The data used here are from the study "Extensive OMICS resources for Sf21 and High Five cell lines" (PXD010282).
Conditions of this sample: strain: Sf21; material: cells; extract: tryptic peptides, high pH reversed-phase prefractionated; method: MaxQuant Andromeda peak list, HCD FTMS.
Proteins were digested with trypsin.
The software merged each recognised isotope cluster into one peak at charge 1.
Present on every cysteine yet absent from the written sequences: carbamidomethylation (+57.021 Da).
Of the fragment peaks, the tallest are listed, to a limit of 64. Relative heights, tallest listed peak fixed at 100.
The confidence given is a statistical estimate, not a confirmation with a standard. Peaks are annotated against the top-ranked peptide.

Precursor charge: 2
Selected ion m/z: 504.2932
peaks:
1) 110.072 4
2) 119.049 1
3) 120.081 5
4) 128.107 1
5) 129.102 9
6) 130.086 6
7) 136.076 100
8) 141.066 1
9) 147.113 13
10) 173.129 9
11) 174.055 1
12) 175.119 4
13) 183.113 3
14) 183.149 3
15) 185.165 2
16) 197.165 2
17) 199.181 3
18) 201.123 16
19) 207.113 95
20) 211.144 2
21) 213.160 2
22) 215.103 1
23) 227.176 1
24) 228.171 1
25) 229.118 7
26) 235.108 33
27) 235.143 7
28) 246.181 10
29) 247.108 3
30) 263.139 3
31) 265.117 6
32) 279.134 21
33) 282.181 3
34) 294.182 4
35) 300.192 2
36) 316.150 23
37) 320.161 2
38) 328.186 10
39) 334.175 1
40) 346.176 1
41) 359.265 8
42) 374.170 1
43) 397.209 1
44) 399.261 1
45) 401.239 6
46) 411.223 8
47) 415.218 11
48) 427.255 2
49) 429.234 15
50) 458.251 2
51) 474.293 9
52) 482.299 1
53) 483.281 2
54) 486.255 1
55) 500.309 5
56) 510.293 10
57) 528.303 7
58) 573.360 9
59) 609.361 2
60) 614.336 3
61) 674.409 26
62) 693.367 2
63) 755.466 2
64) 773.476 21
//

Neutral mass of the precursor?
From (m/z − 1.00728) × 2 we get 1006.572 Da.

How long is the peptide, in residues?
9 residues in total.

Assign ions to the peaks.
129.102 → y1-H2O
130.086 → y1-NH3
136.076 → imm Y
147.113 → y1
173.129 → internal VT-CO
183.113 → internal VT-H2O
185.165 → internal LV-CO
201.123 → internal VT
207.113 → a2
213.160 → internal LV
215.103 → internal VD
228.171 → y2-H2O
229.118 → internal DL
235.108 → b2
235.143 → internal YV-CO
246.181 → y2
263.139 → internal YV
282.181 → internal VTV-H2O
300.192 → internal VTV
316.150 → internal TVD
328.186 → internal VDL
334.175 → b3
359.265 → y3
415.218 → internal VTVD
427.255 → internal VDLV
429.234 → internal TVDL
474.293 → y4
573.360 → y5
674.409 → y6
755.466 → y7-H2O
773.476 → y7

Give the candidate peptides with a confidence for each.
AYVTVDLVK
Probability correct: 0.99
Other possibilities: -

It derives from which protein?
Glutamine-dependent NAD(+) synthetase (SFRICE_014574, A0A2H1WA98, Spodoptera frugiperda), residues 209 to 217 (other genes whose proteins hold it: 3).

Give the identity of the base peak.
At m/z 136.076: imm Y, corresponding to the immonium ion of tyrosine.

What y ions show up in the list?
y1, y2, y3, y4, y5, y6 and y7.

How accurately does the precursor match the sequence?
The m/z calculates to 504.2922, so the error is +1.9 ppm.